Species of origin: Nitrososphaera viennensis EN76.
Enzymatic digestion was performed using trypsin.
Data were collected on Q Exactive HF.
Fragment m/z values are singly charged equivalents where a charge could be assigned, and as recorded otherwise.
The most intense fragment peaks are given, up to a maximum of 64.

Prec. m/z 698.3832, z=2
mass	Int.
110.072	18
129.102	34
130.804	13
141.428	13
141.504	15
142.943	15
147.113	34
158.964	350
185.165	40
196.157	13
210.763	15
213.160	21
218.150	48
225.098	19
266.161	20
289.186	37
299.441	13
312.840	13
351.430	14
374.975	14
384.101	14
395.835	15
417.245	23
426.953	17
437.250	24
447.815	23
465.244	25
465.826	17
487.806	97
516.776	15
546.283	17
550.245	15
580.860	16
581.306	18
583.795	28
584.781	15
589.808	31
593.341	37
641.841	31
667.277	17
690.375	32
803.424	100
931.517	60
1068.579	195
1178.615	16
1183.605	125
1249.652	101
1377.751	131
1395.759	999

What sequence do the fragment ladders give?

For precursor m/z 698.3832 and charge 2+: neutral mass 1394.752 Da.

y series from the C-terminal end, starting value H2O + H+ (19.018):
y1 147.113: +128.095 = K
y2 218.150: +71.037 = A
y3 289.186: +71.036 = A
y4 417.245: +128.059 = Q
y5 546.283: +129.038 = E
y7 803.424: +257.141 = a mass that would fit E + K, or R + T
y8 931.517: +128.093 = K
y9 1068.579: +137.062 = H
y10 1183.605: +115.026 = D
MH+ minus the last y ion: 212.15 = a mass that would fit L/I + V

Here is the b series, read from the N-terminus and starting from a proton (1.007):
b2 213.160: +212.153 = a mass that would fit L/I + V
b4 465.244: +252.084 = a mass that would fit D + H
b5 593.341: +128.097 = K
b? 1178.615: +585.274 = a stretch that the mass alone does not identify
b? 1249.652: +71.037 = A
Difference between MH+ less water and the last b ion: 128.10 = K

Combined: {212.153}DHK{257.141}EQAAK. These steps give only the mass of each gap.

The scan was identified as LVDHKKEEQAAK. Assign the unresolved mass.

212.153: LV, 212.152 by calculation
257.141: KE, 257.138 by calculation
The peptide's calculated mass is 1394.752 Da.

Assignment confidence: 0.99
Assignments:
precursor 1395.76
y9 1068.58
y10 1183.61
b11 1249.65
y7 803.42
y8 931.52
y2 218.15
a2 185.17
b5 593.34
y3 289.19
y1 147.11
y1-H2O 129.10
y11++ 641.84
b10++ 589.81
y10-NH3++ 583.80
b4 465.24
a4 437.25
y4 417.25
b2 213.16
imm. H 110.07
y5 546.28
b10 1178.62